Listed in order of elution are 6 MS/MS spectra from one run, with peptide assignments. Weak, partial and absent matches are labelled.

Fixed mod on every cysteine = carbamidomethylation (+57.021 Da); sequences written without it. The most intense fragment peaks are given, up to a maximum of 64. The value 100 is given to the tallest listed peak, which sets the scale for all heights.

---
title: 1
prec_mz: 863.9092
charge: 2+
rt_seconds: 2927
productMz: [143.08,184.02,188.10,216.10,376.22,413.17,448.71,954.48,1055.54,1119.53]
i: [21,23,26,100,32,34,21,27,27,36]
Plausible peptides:
- NTSQITNAM[Oxidation]QM[Oxidation]VSAAK - possible
Peak labels:
- 143.08: int. AA
- 188.10: a2
- 216.10: b2
- 376.22: y4
- 413.17: b4-H2O

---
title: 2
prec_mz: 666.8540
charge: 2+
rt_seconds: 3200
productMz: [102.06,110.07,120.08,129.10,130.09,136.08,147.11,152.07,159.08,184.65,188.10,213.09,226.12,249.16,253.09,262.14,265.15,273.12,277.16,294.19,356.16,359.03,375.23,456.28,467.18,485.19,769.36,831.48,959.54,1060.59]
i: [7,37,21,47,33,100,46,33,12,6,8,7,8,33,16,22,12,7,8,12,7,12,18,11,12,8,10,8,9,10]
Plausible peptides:
- TGNTELDKVLDK - confident
Peak labels:
- 102.06: imm(E)
- 129.10: y1-H2O
- 130.09: y1-NH3
- 147.11: y1
- 159.08: b2
- 262.14: y2
- 273.12: b3
- 356.16: b4-H2O
- 375.23: y3
- 456.28: y4-H2O
- 959.54: y8
- 1060.59: y9

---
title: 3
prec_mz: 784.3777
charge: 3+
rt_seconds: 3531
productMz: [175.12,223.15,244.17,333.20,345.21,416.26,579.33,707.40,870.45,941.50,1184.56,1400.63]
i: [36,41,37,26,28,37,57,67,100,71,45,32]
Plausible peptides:
- KDYTSDKISENEAYQYAAVR - probable
Peak labels:
- 175.12: y1
- 416.26: y4
- 579.33: y5
- 707.40: y6
- 870.45: y7
- 941.50: y8
- 1184.56: y10
- 1400.63: y12

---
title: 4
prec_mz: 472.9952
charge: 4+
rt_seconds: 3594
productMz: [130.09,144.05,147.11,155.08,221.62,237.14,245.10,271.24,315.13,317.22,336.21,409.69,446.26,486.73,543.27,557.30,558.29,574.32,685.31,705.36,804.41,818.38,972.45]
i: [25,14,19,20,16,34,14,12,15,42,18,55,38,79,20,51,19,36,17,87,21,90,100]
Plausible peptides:
- VHVHTEDPGLVMQEGLK - confident
Peak labels:
- 130.09: y1-NH3
- 147.11: y1
- 155.08: int. PG
- 237.14: b2
- 315.13: int. QEG
- 317.22: y3
- 336.21: b3
- 409.69: b7 2+
- 446.26: y4
- 486.73: b9 2+
- 543.27: b10 2+
- 557.30: y5-NH3
- 574.32: b5
- 705.36: y6
- 818.38: b7
- 972.45: b9

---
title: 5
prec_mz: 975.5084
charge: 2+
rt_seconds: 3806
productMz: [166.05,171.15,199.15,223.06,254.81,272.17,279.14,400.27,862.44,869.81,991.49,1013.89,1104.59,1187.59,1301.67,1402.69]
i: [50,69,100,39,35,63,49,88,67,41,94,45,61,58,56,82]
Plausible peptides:
- VVITATNM[Oxidation]LETMTEKPR - probable
Peak labels:
- 171.15: a2
- 199.15: b2
- 272.17: y2
- 400.27: y3
- 862.44: y7
- 991.49: y8
- 1104.59: y9

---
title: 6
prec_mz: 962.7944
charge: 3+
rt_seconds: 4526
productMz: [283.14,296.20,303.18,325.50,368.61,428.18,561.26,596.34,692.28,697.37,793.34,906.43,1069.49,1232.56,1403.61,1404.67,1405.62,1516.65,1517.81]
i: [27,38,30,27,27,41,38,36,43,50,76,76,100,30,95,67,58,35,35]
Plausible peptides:
- DGKPVVTPSQDM[Oxidation]VLGNYYLTMEEAGR - probable
Peak labels:
- 283.14: b3-H2O
- 296.20: int. PVV
- 303.18: y3
- 561.26: y5
- 596.34: b6
- 697.37: b7
- 793.34: y7
- 906.43: y8
- 1069.49: y9
- 1232.56: y10
- 1403.61: y12

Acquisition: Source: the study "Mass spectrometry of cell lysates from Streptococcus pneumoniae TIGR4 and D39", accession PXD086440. The study covers Streptococcus pneumoniae TIGR4 and Streptococcus pneumoniae D39. Experimental condition: strain: TIGR4; genotype: wild type; material: cell lysate; extract: size-exclusion fractions 4-5, >10 kDa, SDS-PAGE band. Digested with trypsin. Which instrument? Q Exactive HF.